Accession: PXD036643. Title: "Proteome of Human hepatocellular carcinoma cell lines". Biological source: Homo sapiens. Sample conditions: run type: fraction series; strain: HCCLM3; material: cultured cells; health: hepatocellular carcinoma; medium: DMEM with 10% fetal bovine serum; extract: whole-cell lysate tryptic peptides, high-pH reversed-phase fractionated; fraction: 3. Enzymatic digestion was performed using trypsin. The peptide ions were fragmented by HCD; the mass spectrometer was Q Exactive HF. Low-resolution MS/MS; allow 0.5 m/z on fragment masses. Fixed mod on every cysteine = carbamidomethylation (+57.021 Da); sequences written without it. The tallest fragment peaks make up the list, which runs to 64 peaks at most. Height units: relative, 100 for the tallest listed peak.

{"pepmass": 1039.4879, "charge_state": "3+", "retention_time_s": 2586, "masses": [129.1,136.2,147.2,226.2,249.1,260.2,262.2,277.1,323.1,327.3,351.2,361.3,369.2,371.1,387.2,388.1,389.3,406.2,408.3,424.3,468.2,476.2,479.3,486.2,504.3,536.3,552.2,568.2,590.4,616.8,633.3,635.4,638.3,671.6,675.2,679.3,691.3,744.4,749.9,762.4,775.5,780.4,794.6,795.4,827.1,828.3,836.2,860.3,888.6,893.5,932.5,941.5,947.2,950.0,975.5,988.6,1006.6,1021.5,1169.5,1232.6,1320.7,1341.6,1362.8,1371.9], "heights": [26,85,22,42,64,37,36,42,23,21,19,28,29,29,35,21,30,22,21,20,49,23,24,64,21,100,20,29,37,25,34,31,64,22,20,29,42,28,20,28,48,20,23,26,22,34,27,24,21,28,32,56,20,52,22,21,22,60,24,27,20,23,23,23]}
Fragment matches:
| m/z | ion |
|---|---|
| 147.2 | y1 |
| 262.2 | y2 |
| 361.3 | y3 |
| 476.2 | y4 |
| 590.4 | y5 |
| 691.3 | y6 |
| 828.3 | y7 |
| 941.5 | y8 |
| 1169.5 | y10 |
| 1341.6 | y12 |
| 671.6 | y12^2+ |
| 1371.9 | y24^2+ |
| 947.2 | y25^3+ |
| 277.1 | b2 |
| 1320.7 | b23^2+ |
| 129.1 | y1-18 |
| 795.4 | y14-18^2+ |
| 1021.5 | b18-18^2+ |
| 249.1 | a2 |
| 136.2 | imm(Y) |
Candidates, best first:
1) YLPPQTVDHISQEHEGDLDLHTNDVDK isolated at M+1 (confidence 80%)
2) YLPPQ(deam)TVDHISQEHEGDLDLHTNDVDK (confidence 5%)
Either deamidation, or the instrument picked a heavier isotope.
Neutral mass: 3115.442 Da (M+1 peak)